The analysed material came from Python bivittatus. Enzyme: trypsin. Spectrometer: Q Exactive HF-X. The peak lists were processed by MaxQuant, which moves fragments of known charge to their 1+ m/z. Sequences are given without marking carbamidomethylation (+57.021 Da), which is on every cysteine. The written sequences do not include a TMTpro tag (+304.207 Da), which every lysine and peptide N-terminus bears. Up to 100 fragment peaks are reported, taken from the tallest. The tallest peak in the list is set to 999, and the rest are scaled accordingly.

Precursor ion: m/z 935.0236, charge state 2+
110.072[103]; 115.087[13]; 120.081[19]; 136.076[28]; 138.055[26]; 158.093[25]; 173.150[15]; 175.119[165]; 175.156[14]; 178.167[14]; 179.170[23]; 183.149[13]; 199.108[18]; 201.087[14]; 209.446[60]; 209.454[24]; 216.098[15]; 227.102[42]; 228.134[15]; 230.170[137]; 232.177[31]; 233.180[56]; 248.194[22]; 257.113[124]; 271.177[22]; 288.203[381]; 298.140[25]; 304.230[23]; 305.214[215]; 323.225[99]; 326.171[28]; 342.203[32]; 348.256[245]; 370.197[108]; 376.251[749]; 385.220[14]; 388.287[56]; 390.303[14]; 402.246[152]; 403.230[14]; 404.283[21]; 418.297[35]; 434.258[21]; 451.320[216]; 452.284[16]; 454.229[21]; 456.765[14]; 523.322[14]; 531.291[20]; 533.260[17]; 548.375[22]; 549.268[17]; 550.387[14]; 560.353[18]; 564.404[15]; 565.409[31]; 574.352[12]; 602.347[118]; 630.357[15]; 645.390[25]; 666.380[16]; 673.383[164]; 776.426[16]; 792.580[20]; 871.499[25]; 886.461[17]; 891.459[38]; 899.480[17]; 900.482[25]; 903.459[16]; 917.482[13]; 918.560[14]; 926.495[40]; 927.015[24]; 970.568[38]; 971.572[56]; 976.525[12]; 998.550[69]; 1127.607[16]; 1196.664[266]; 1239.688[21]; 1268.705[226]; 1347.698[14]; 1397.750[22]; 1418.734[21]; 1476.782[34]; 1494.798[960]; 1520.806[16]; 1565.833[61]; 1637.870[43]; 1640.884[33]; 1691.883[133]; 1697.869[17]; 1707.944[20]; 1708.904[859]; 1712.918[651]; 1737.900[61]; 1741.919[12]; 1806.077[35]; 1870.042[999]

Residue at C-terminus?
It is arginine (R).

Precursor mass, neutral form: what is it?
Using (m/z − 1.00728) × 2, the mass is 1868.033 Da.

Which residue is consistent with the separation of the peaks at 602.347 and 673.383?
The gap is 71.036, which matches alanine (A), residue mass 71.037.

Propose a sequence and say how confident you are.
  APEAPEVQLVEGGLR: confident

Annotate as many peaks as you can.
175.119 y1, 288.203 y2, 402.246 y4, 531.291 y5, 630.357 y6, 871.499 y8, 970.568 y9, 1196.664 y11, 376.251 b1, 602.347 b3, 673.383 b4, 899.480 b6, 998.550 b7, 1239.688 b9, 158.093 y1-NH3, 271.177 y2-NH3, 385.220 y4-NH3, 348.256 a1, 574.352 a3, 645.390 a4, 228.134 int(GGL), 298.140 int(PEA), 326.171 int(PEV), 342.203 int(LVE), 454.229 int(PEVQ), 666.380 int(PEVQLV), 305.214 whole tag

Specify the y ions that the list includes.
y1, y2, y4, y5, y6, y8, y9 and y11.